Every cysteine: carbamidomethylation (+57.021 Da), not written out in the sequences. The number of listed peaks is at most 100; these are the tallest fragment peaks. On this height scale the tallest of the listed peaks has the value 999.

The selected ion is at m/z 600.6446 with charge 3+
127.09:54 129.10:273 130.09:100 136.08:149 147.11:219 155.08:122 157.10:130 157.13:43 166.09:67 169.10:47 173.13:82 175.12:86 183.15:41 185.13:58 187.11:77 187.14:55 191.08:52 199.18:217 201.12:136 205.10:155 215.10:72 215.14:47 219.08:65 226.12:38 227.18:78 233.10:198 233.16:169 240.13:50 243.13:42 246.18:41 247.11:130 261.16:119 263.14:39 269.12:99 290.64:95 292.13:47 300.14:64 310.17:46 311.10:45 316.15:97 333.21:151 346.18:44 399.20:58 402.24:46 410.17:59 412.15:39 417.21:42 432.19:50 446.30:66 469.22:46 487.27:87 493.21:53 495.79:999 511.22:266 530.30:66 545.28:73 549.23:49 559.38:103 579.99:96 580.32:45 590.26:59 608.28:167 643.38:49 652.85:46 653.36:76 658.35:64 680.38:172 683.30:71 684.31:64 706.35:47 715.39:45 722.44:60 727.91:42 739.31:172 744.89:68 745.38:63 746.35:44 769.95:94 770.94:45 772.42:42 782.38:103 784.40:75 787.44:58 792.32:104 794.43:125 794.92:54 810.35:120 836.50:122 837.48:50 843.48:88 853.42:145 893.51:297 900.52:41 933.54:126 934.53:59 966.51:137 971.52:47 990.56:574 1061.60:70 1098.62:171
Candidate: VM[Oxidation]YTPMAPGNYLISVK (prob. 99%)
Modifications: oxidation on M2; Monoisotopic mass: 1798.8998 Da; Precursor mass error: +6.8 ppm; Share of listed intensity explained: 56%; Cleavages seen: 14 of 15; Order not shown by the fragments: V1-M2
Ion assignments:
147.11  y1+
246.18  y2+
333.21  y3+
446.30  y4+
559.38  y5+
722.44  y6+
836.50  y7+
893.51  y8+
990.56  y9+
495.79  y9++
1061.60  y10+
247.11  b2+
410.17  b3+
511.22  b4+
608.28  b5+
739.31  b6+
810.35  b7+
129.10  y1-H2O+
130.09  y1-NH3+
215.14  y4-NH3++
487.27  y9-NH3++
346.18  b3-CH4SO+
493.21  b4-H2O+
590.26  b5-H2O+
746.35  b7-CH4SO+
127.09  int(PG-CO)
155.08  int(PG)
169.10  int(AP)
173.13  int(IS-CO)
187.11  int(SV)
199.18  int(LI-CO)
201.12  int(IS)
226.12  int(APG)
227.18  int(LI)
269.12  int(PGN)
300.14  int(PMA)
311.10  int(M[Oxidation]Y)
412.15  int(M[Oxidation]YT)
432.19  int(PGNY)
545.28  int(PGNYL)
136.08  imm. Y

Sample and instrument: Material from Homo sapiens was analysed. Sample details: material: glioblastoma cell line cells. Precursors were fragmented using HCD.